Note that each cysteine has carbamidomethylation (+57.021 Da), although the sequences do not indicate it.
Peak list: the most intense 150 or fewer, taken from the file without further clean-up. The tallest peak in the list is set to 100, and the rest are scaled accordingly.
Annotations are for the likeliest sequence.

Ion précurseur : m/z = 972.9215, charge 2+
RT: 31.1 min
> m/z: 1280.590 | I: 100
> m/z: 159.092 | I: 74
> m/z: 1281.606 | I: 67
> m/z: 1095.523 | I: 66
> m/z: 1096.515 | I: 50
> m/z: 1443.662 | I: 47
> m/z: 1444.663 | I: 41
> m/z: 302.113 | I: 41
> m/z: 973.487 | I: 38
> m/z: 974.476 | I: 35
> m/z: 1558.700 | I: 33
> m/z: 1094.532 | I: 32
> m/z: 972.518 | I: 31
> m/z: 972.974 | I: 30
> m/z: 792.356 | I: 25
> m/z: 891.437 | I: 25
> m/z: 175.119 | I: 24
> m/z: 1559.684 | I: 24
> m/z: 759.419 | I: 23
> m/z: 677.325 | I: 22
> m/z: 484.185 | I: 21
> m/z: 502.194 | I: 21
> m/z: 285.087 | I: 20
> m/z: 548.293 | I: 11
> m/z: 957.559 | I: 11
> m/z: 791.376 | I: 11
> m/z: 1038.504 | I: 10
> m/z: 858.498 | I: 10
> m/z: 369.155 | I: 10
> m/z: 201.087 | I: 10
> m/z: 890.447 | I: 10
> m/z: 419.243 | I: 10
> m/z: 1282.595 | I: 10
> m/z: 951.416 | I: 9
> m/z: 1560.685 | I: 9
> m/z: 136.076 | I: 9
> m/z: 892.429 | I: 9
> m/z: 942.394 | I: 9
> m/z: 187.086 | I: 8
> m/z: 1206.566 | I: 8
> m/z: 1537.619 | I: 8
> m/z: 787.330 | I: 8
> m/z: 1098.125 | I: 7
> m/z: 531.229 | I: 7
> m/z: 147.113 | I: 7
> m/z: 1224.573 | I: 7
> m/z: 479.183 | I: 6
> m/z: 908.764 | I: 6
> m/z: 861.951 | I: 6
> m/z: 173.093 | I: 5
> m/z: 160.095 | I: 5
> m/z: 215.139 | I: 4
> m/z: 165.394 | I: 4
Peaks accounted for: y1 175.119; y3 419.243; y4 548.293; y5 677.325; y6 792.356; y7 891.437; y8 1038.504; y9 1095.523; y11 1280.590; y12 1443.662; y13 1558.700; b2 201.087; b4 502.194; y10-NH3 1206.566; b3-H2O 369.155; b4-H2O 484.185; a2 173.093; WD internal 302.113; immonium Y 136.076; immonium W 159.092; immonium W isotope 160.095; y12 isotope 1444.663
Proposed peptides:
  EAWDYGQGFVN[+0.9840]EEMIR [99%]
Calculated monoisotopic mass: 1943.8360 Da; Precursor error: -3.9 ppm; Intensity explained: 54%; Protein match: NADH-cytochrome b5 reductase 3 (CYB5R3, P00387); Residues: 244-259; Observed mass: 1943.828 Da; Stretches of unproven order: E1-A2, G6-Q7, M14-I15

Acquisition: In terms of species, the sample is from Homo sapiens. Sample conditions: run type: fraction series; strain: Hep3B; material: cells; health: hepatocellular carcinoma; method: Q Exactive, data-dependent LC-MS/MS; fraction: fraction 24. Fragmentation was done with HCD.